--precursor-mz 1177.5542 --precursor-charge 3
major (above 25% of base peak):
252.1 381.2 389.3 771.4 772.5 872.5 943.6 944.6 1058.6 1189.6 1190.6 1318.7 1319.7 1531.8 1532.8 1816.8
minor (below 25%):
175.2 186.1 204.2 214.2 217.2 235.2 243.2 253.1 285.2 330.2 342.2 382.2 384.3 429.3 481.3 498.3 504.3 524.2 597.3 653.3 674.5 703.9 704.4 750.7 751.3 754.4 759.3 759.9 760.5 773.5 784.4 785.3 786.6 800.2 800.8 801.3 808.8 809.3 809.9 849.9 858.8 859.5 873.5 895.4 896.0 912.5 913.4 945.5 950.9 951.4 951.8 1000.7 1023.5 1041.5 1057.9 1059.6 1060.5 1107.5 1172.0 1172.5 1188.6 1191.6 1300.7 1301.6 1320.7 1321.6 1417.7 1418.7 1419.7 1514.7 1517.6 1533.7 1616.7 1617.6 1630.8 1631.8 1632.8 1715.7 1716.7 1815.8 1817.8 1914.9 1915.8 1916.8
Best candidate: NHEE[+14.0157]EMKEFSNQVVGQVNVEMDATPGIDLTR - fair, 80% / NHEEE[+14.0157]MKEFSNQVVGQVNVEMDATPGIDLTR - speculative, 5% / something else - speculative, 15%
Protein match: Keratin, type I cytoskeletal 13 (KRT13, P13646)
Species: Homo sapiens
Measured neutral mass: 3529.641 Da
Peaks accounted for (top candidate):
771.4: y7+
943.6: y9+
252.1: b2+
1318.7: y12+
772.5: y7+ 13C
1531.8: y14+
1319.7: y12+ 13C
1189.6: y11+
1058.6: y10+
1532.8: y14+ 13C
389.3: y3+
1816.8: y17+ 13C
944.6: y9+ 13C
872.5: y8+
1190.6: y11+ 13C
381.2: b3+
1815.8: y17+
784.4: b6+
653.3: b5+
504.3: y4+
1059.6: y10+ 13C
235.2: b2-NH3+
1630.8: y15+
873.5: y8+ 13C
1418.7: y13+ 13C
1417.7: y13+
1000.7: b17++
1188.6: b9+
524.2: b4+
1915.8: y18+ 13C
785.3: b6+ 13C
175.2: y1+
1716.7: b14+ 13C
754.4: y7-NH3+
912.5: b7+
1914.9: y18+
382.2: b3+ 13C
1041.5: b8+
1616.7: b13+
1617.6: b13+ 13C
759.3: b12++
1517.6: b12+
950.9: b16++
1300.7: y12-H2O+
1715.7: b14+
674.5: y6+
913.4: b7+ 13C
1023.5: b8-H2O+
1107.5: b19++
1057.9: b18++
895.4: b7-NH3+

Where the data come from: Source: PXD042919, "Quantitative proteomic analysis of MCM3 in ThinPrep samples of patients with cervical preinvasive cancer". The origin of the sample is Homo sapiens. Sample details: material: cervical cytology cells (ThinPrep liquid-based sample); method: Orbitrap Fusion Lumos, DDA. Digestion: trypsin. MS2 resolution: low (0.5 m/z tolerance).